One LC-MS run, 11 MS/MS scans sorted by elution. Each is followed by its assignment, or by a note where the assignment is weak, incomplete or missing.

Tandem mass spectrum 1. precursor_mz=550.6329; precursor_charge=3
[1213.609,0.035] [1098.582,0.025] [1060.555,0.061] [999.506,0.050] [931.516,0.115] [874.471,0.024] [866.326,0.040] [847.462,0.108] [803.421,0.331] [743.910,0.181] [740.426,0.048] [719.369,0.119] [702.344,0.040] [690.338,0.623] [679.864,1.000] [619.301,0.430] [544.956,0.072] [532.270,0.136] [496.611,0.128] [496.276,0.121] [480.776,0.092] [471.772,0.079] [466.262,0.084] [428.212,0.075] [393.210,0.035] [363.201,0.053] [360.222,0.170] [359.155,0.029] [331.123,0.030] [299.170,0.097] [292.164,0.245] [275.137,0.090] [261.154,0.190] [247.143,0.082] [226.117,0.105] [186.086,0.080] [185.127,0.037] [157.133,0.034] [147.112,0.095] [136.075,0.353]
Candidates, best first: {"YKANLEKLASGDVNK": 0.99}
Elemental formula: C72H120N20O24; Protein match: RNA polymerase-binding transcription factor CarD (carD, A0R561)
Fragment assignments:
[1213.609,0.035](none) [1098.582,0.025](none) [1060.555,0.061](y(10)) [999.506,0.050](none) [931.516,0.115](y(9)) [874.471,0.024](none) [866.326,0.040](none) [847.462,0.108](b(7)) [803.421,0.331](y(8)) [743.910,0.181](y(14)^2) [740.426,0.048](none) [719.369,0.119](b(6)) [702.344,0.040](b(6)-NH3) [690.338,0.623](y(7)) [679.864,1.000](y(13)^2) [619.301,0.430](y(6)) [544.956,0.072](parent-NH3^3) [532.270,0.136](y(5)) [496.611,0.128](y(14)^3 13C) [496.276,0.121](y(14)^3) [480.776,0.092](b(8)^2) [471.772,0.079](b(8)-H2O^2) [466.262,0.084](y(9)^2) [428.212,0.075](int(ANLE)) [393.210,0.035](y(8)-H2O^2) [363.201,0.053](b(3)) [360.222,0.170](y(3)) [359.155,0.029](int(SGDV)) [331.123,0.030](int(ASGD)) [299.170,0.097](int(ANL)) [292.164,0.245](b(2)) [275.137,0.090](b(2)-NH3) [261.154,0.190](y(2)) [247.143,0.082](none) [226.117,0.105](none) [186.086,0.080](int(AN)) [185.127,0.037](int(LA)) [157.133,0.034](int(LA-CO)) [147.112,0.095](y(1)) [136.075,0.353](imm(Y))

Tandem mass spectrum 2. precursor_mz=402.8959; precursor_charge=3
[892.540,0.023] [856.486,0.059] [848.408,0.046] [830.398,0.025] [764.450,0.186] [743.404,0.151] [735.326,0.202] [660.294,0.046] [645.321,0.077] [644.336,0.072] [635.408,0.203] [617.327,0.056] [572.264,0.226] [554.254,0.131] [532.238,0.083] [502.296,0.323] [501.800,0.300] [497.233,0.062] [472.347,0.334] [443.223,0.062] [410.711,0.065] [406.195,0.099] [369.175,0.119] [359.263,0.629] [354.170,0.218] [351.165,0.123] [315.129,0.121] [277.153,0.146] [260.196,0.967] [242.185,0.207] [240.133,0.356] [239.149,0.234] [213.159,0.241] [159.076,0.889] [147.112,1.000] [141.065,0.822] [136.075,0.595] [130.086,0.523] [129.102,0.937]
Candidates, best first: {"GEQKEYLVLK": 0.99}
Elemental formula: C55H91N13O17; Protein match: RNA polymerase-binding transcription factor CarD (carD, A0R561)
Fragment assignments:
[892.540,0.023](y(7)) [856.486,0.059](none) [848.408,0.046](b(7)) [830.398,0.025](b(7)-H2O) [764.450,0.186](y(6)) [743.404,0.151](none) [735.326,0.202](b(6)) [660.294,0.046](none) [645.321,0.077](none) [644.336,0.072](none) [635.408,0.203](y(5)) [617.327,0.056](none) [572.264,0.226](b(5)) [554.254,0.131](b(5)-H2O) [532.238,0.083](none) [502.296,0.323](y(8)-NH3^2) [501.800,0.300](y(8)-H2O^2) [497.233,0.062](none) [472.347,0.334](y(4)) [443.223,0.062](b(4)) [410.711,0.065](none) [406.195,0.099](int(EYL)) [369.175,0.119](none) [359.263,0.629](y(3)) [354.170,0.218](none) [351.165,0.123](none) [315.129,0.121](b(3)) [277.153,0.146](int(YL)) [260.196,0.967](y(2)) [242.185,0.207](y(2)-H2O) [240.133,0.356](none) [239.149,0.234](none) [213.159,0.241](int(LV)) [159.076,0.889](a(2)) [147.112,1.000](y(1)) [141.065,0.822](none) [136.075,0.595](imm(Y)) [130.086,0.523](y(1)-NH3) [129.102,0.937](y(1)-H2O)

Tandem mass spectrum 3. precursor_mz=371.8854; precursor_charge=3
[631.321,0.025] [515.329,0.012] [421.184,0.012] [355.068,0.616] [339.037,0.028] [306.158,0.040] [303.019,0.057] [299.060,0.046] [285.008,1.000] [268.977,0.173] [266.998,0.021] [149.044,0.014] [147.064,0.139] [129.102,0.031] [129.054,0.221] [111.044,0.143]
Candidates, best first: {"QLIKPLDMR": 0.90}
Elemental formula: C49H88N14O13S; Protein match: ABC transporter domain protein (MSMEI_3568, I7GA58)
Fragment assignments:
[631.321,0.025](y(5)) [515.329,0.012](none) [421.184,0.012](y(3)) [355.068,0.616](none) [339.037,0.028](none) [306.158,0.040](y(2)) [303.019,0.057](none) [299.060,0.046](none) [285.008,1.000](none) [268.977,0.173](none) [266.998,0.021](none) [149.044,0.014](none) [147.064,0.139](none) [129.102,0.031](none) [129.054,0.221](none) [111.044,0.143](none)

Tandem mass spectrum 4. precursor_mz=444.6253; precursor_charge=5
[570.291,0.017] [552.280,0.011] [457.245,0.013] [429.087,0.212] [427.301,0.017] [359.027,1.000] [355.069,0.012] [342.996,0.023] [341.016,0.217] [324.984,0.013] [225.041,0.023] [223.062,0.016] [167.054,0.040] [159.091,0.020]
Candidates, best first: {"GEVVHPQFWPESLDHTGKR": 0.60, "anything else": 0.40}
Fragment assignments:
[570.291,0.017](y(10)^2) [552.280,0.011](none) [457.245,0.013](y(8)^2) [429.087,0.212](none) [427.301,0.017](none) [359.027,1.000](none) [355.069,0.012](none) [342.996,0.023](none) [341.016,0.217](none) [324.984,0.013](none) [225.041,0.023](none) [223.062,0.016](none) [167.054,0.040](none) [159.091,0.020](imm(W))

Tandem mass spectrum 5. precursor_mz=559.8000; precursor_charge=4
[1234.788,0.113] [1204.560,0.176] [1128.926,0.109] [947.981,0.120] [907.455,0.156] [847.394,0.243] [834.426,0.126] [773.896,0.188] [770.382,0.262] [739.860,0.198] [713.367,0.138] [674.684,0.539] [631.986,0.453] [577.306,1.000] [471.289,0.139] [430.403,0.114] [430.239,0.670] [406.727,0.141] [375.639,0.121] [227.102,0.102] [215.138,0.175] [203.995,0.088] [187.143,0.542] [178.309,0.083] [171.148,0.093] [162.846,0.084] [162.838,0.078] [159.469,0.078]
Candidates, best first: {"TLKPEKDGLFC(+57.02)EKIFGPTR": 0.90}
Elemental formula: C101H162N26O29S; Protein match: DNA-directed RNA polymerase subunit beta' (rpoC, A0QS66)
Fragment assignments:
[1234.788,0.113](none) [1204.560,0.176](none) [1128.926,0.109](none) [947.981,0.120](none) [907.455,0.156](none) [847.394,0.243](none) [834.426,0.126](y(14)^2) [773.896,0.188](b(13)^2) [770.382,0.262](y(13)^2) [739.860,0.198](none) [713.367,0.138](none) [674.684,0.539](y(17)^3) [631.986,0.453](y(16)^3) [577.306,1.000](y(5)) [471.289,0.139](none) [430.403,0.114](none) [430.239,0.670](y(4)) [406.727,0.141](b(7)^2) [375.639,0.121](none) [227.102,0.102](int(PE)) [215.138,0.175](b(2)) [203.995,0.088](none) [187.143,0.542](a(2)) [178.309,0.083](none) [171.148,0.093](none) [162.846,0.084](none) [162.838,0.078](none) [159.469,0.078](none)

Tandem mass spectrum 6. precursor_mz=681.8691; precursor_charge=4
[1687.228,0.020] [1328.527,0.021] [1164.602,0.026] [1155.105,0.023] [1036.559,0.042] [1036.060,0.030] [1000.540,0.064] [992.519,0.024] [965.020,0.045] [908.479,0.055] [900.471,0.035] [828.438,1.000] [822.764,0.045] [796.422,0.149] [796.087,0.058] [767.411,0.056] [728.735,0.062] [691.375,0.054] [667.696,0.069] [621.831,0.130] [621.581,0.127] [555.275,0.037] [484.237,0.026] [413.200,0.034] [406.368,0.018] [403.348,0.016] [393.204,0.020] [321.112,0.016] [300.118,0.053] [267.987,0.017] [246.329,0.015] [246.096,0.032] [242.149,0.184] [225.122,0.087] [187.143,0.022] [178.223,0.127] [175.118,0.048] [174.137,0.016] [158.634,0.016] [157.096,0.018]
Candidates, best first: {"LQPSDLAALGVTNQRETTVVWNRR": 0.90}
Elemental formula: C117H194N38O37; Protein match: Glycerol kinase (glpK, I7FVN6)
Fragment assignments:
[1687.228,0.020](none) [1328.527,0.021](none) [1164.602,0.026](none) [1155.105,0.023](none) [1036.559,0.042](y(18)^2 13C) [1036.060,0.030](y(18)^2) [1000.540,0.064](y(17)^2) [992.519,0.024](none) [965.020,0.045](y(16)^2) [908.479,0.055](y(15)^2) [900.471,0.035](none) [828.438,1.000](y(22)^3) [822.764,0.045](none) [796.422,0.149](b(8)) [796.087,0.058](y(21)^3) [767.411,0.056](none) [728.735,0.062](y(19)^3) [691.375,0.054](none) [667.696,0.069](none) [621.831,0.130](y(22)^4 13C) [621.581,0.127](y(22)^4) [555.275,0.037](int(PSDLAA)) [484.237,0.026](int(PSDLA)) [413.200,0.034](int(PSDL)) [406.368,0.018](none) [403.348,0.016](none) [393.204,0.020](none) [321.112,0.016](none) [300.118,0.053](int(PSD)) [267.987,0.017](none) [246.329,0.015](none) [246.096,0.032](none) [242.149,0.184](b(2)) [225.122,0.087](b(2)-NH3) [187.143,0.022](none) [178.223,0.127](none) [175.118,0.048](y(1)) [174.137,0.016](none) [158.634,0.016](none) [157.096,0.018](int(GV))

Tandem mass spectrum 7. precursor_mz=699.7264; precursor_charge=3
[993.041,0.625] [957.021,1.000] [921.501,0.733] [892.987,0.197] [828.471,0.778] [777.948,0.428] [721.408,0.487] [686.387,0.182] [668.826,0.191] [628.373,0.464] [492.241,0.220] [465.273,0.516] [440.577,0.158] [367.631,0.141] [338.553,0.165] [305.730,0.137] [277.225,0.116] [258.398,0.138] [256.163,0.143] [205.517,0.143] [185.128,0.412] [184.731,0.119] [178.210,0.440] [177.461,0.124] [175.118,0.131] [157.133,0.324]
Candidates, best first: {"IAAGETLADLGLSQDRLVVR": 0.90}
Elemental formula: C90H157N27O30; Protein match: Pyruvate carboxylase (pca, I7G857)
Fragment assignments:
[993.041,0.625](none) [957.021,1.000](y(18)^2) [921.501,0.733](y(17)^2) [892.987,0.197](y(16)^2) [828.471,0.778](y(15)^2) [777.948,0.428](y(14)^2) [721.408,0.487](y(13)^2) [686.387,0.182](none) [668.826,0.191](none) [628.373,0.464](y(11)^2) [492.241,0.220](none) [465.273,0.516](none) [440.577,0.158](none) [367.631,0.141](none) [338.553,0.165](none) [305.730,0.137](none) [277.225,0.116](none) [258.398,0.138](none) [256.163,0.143](b(3)) [205.517,0.143](none) [185.128,0.412](b(2)) [184.731,0.119](none) [178.210,0.440](none) [177.461,0.124](none) [175.118,0.131](y(1)) [157.133,0.324](a(2))

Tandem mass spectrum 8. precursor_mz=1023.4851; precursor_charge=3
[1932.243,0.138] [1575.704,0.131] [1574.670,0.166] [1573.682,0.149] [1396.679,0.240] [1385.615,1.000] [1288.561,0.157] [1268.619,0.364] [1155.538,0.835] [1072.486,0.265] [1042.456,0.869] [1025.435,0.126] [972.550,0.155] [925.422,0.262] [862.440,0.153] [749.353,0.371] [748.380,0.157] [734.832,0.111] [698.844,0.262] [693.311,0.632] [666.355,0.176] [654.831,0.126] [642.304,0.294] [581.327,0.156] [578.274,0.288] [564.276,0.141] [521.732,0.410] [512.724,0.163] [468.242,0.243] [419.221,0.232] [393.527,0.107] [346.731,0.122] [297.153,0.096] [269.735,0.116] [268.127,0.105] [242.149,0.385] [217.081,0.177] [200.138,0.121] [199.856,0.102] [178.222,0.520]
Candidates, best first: {"ITHSNLC(+57.02)SEILQVSTPSEFNDDLSYAK": 0.90}
Elemental formula: C132H206N34O48S; Protein match: Ribonucleoside-diphosphate reductase subunit alpha 1 (nrdE1, P0CG99)
Fragment assignments:
[1932.243,0.138](none) [1575.704,0.131](none) [1574.670,0.166](none) [1573.682,0.149](y(14)) [1396.679,0.240](b(12)) [1385.615,1.000](y(12)) [1288.561,0.157](y(11)) [1268.619,0.364](b(11)) [1155.538,0.835](b(10)) [1072.486,0.265](y(9)) [1042.456,0.869](b(9)) [1025.435,0.126](b(9)-NH3) [972.550,0.155](none) [925.422,0.262](y(8)) [862.440,0.153](none) [749.353,0.371](none) [748.380,0.157](b(13)^2) [734.832,0.111](y(13)-H2O^2) [698.844,0.262](b(12)^2) [693.311,0.632](y(12)^2) [666.355,0.176](b(6)) [654.831,0.126](none) [642.304,0.294](none) [581.327,0.156](y(5)) [578.274,0.288](b(10)^2) [564.276,0.141](none) [521.732,0.410](b(9)^2) [512.724,0.163](b(9)-H2O^2) [468.242,0.243](y(4)) [419.221,0.232](none) [393.527,0.107](none) [346.731,0.122](none) [297.153,0.096](none) [269.735,0.116](none) [268.127,0.105](none) [242.149,0.385](int(LQ)) [217.081,0.177](int(SE)) [200.138,0.121](y(2)-H2O) [199.856,0.102](none) [178.222,0.520](none)

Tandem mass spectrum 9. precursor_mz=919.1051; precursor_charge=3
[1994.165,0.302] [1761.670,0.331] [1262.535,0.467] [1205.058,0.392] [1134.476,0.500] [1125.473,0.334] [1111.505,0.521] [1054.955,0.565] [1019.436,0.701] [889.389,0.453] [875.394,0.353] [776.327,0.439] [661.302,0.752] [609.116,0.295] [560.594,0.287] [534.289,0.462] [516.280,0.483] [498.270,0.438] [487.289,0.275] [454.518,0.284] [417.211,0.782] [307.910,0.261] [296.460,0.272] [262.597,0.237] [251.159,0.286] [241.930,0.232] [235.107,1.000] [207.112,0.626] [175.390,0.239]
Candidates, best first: {"SFISVIAGGFGIENTGAGSDVDYGEHR": 0.90}
Elemental formula: C120H179N33O42; Protein match: NAD(P) transhydrogenase subunit beta (MSMEI_0105, I7FVJ9)
Fragment assignments:
[1994.165,0.302](none) [1761.670,0.331](none) [1262.535,0.467](y(12)) [1205.058,0.392](none) [1134.476,0.500](y(10)) [1125.473,0.334](none) [1111.505,0.521](y(22)^2) [1054.955,0.565](y(21)^2) [1019.436,0.701](y(20)^2) [889.389,0.453](none) [875.394,0.353](y(7)) [776.327,0.439](y(6)) [661.302,0.752](y(5)) [609.116,0.295](none) [560.594,0.287](none) [534.289,0.462](b(5)) [516.280,0.483](b(5)-H2O) [498.270,0.438](none) [487.289,0.275](none) [454.518,0.284](none) [417.211,0.782](b(4)-H2O) [307.910,0.261](none) [296.460,0.272](none) [262.597,0.237](none) [251.159,0.286](none) [241.930,0.232](none) [235.107,1.000](b(2)) [207.112,0.626](a(2)) [175.390,0.239](none)

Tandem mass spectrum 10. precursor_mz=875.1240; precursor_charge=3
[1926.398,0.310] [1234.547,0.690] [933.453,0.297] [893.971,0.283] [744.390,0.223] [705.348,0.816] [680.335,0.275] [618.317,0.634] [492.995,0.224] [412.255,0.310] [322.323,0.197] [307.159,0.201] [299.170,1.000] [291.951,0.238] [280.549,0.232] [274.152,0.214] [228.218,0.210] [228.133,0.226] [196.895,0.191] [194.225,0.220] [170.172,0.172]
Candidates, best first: {"LNALPVVDAGGGLLVDDADLSGDTVAR": 0.90}
Elemental formula: C112H187N31O41; Protein match: UDP-N-acetylglucosamine--N-acetylmuramyl-(pentapeptide) pyrophosphoryl-undecaprenol N-acetylglucosamine transferase (murG, A0R016)
Fragment assignments:
[1926.398,0.310](none) [1234.547,0.690](y(12)) [933.453,0.297](y(9)) [893.971,0.283](none) [744.390,0.223](none) [705.348,0.816](y(7)) [680.335,0.275](none) [618.317,0.634](y(6)) [492.995,0.224](none) [412.255,0.310](b(4)) [322.323,0.197](none) [307.159,0.201](none) [299.170,1.000](b(3)) [291.951,0.238](none) [280.549,0.232](none) [274.152,0.214](none) [228.218,0.210](none) [228.133,0.226](b(2)) [196.895,0.191](none) [194.225,0.220](none) [170.172,0.172](none)

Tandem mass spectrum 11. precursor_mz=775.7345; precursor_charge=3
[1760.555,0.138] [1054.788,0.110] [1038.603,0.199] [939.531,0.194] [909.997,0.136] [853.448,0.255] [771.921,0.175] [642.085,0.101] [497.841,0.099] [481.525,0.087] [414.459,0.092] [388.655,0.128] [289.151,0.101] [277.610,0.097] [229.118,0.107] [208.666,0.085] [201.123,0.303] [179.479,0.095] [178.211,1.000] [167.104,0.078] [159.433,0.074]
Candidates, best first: {"DIYDLYGYNAVVHVLSASGIR": 0.90}
Elemental formula: C106H161N27O32; Protein match: Probable cell division protein WhiA (whiA, A0QWV9)
Fragment assignments:
[1760.555,0.138](none) [1054.788,0.110](none) [1038.603,0.199](y(10)) [939.531,0.194](y(9)) [909.997,0.136](y(17)^2) [853.448,0.255](y(16)^2) [771.921,0.175](y(15)^2) [642.085,0.101](none) [497.841,0.099](none) [481.525,0.087](none) [414.459,0.092](none) [388.655,0.128](none) [289.151,0.101](none) [277.610,0.097](none) [229.118,0.107](b(2)) [208.666,0.085](none) [201.123,0.303](a(2)) [179.479,0.095](none) [178.211,1.000](none) [167.104,0.078](none) [159.433,0.074](none)

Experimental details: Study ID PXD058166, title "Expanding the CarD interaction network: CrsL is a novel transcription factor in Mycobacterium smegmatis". Sample species: Mycolicibacterium smegmatis. Sample conditions: material: cells; genotype: CarD-FLAG; treatment: anhydrotetracycline induction; dose: 1 ng/mL anhydrotetracycline; time: stationary phase (24 h); medium: Middlebrook 7H9 with 0.2% glycerol and 0.05% Tween 80; extract: anti-FLAG immunoprecipitation eluate. The protease used was trypsin. The peptide ions were fragmented by HCD; the mass spectrometer was Orbitrap Fusion Lumos.